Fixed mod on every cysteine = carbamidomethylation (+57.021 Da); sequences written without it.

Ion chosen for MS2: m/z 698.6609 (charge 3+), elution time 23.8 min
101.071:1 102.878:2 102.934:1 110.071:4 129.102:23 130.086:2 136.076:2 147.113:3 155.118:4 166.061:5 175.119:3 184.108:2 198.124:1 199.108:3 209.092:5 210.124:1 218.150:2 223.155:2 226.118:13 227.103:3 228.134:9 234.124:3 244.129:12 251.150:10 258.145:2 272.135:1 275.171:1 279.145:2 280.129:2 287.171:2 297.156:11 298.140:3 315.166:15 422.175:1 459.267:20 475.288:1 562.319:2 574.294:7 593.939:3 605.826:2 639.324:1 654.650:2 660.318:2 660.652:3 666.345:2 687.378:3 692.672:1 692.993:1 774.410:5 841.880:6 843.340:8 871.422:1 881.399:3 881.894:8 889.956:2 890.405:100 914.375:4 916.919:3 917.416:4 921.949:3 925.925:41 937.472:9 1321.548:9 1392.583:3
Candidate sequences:
- DKAPGQRECDYSIDGINR - 99%
Formula: C85H136N28O32S; Calculated mass: 2092.9596 Da; Share of listed intensity explained: 70%; Source protein: Talin-2 (TLN2, Q9Y4G6); Species: Homo sapiens; Measured neutral mass: 2092.961 Da; Order taken from the database: G5-D10, G15-N17
Identified fragments:
| m/z | ion |
|---|---|
| 890.41 | y15++ |
| 925.93 | y16++ |
| 459.27 | y4 |
| 315.17 | b3 |
| 226.12 | b2-H2O |
| 244.13 | b2 |
| 297.16 | b3-H2O |
| 937.47 | y8 |
| 228.13 | int(IN) |
| 881.89 | y15-NH3++ |
| 574.29 | y5 |
| 841.88 | y14++ |
| 774.41 | y7 |
| 917.42 | y16-NH3++ |
| 593.94 | y15+++ |
| 175.12 | y1 |
| 881.40 | y15-H2O++ |
| 660.65 | y17+++ iso1 |
| 687.38 | y6 |
| 298.14 | b3-NH3 |
| 916.92 | y16-H2O++ |
| 227.10 | b2-NH3 |
| 287.17 | a3 |
| 660.32 | y17+++ |
| 136.08 | imm. Y |
| 272.14 | y2-NH3 |
| 101.07 | imm. Q |

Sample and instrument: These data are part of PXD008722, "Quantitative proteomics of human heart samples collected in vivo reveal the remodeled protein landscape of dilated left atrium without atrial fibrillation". The sample originates from Homo sapiens. The sample: material: right atrium biopsy; clinical group: mitral valve regurgitation; fraction: 9. The enzyme used for digestion was trypsin. Instrument: Q Exactive; fragmentation: HCD.